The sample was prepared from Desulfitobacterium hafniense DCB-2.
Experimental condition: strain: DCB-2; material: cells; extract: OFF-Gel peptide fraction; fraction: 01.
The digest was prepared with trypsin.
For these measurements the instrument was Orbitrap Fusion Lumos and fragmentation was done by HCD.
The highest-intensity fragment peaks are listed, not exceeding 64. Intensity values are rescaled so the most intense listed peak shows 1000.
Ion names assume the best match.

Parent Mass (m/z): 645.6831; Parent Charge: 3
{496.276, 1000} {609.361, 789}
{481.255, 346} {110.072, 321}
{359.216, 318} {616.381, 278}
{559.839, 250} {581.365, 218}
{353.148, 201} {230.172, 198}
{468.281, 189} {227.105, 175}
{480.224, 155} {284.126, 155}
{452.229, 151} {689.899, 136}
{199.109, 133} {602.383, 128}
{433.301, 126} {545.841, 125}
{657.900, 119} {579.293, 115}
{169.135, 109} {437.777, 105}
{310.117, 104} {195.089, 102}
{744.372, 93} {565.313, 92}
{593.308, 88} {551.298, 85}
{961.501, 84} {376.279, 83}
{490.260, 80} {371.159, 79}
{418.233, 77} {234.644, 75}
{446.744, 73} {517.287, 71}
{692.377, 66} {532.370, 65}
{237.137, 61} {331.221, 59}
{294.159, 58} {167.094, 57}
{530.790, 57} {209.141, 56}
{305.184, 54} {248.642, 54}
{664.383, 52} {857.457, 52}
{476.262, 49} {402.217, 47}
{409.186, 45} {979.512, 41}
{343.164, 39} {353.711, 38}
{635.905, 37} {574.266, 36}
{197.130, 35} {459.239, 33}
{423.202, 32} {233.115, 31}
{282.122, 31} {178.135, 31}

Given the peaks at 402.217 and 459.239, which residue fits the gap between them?
A gap of 57.022 fits glycine (G), residue mass 57.021.

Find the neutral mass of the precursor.
Take the m/z, subtract 1.00728, multiply what remains by 3, and you get 1934.027 Da.

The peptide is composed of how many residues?
Residues: 16.

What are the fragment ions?
110.072 imm(H) | 167.094 internal GH-CO | 195.089 internal GH | 199.109 internal PE-CO | 209.141 internal HV-CO | 227.105 internal PE | 230.172 cleaved tag | 237.137 internal HV | 248.642 b2++ | 284.126 internal PEG | 294.159 internal GHV | 305.184 b3++ | 310.117 internal DGH | 331.221 a1+ | 343.164 internal GLDG | 353.711 b4++ | 359.216 b1+ | 371.159 internal PEGS | 402.217 y3+ | 409.186 internal DGHV | 418.233 b5++ | 423.202 internal LDGH | 446.744 b6++ | 459.239 y4+ | 468.281 a2+ | 481.255 b7-H2O++ | 490.260 b7++ | 496.276 b2+ | 530.790 b8-H2O++ | 574.266 y5+ | 581.365 a3+ | 609.361 b3+ | 744.372 y7+ | 857.457 y8+ | 961.501 b7-H2O+ | 979.512 b7+

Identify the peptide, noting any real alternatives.
[+229.1629]-EHLPEGSVLGLDGHVF - confident, 99%

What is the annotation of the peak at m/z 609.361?
m/z 609.361: b3+, the first 3 residues (EHL), charge 1+.

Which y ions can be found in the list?
y3, y4, y5, y7 and y8.

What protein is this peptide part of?
Peptidase M24 (Dhaf_4587, B8FWU0), residues 102 to 117.

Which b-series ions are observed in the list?
b1, b2, b3, b4, b5, b6 and b7.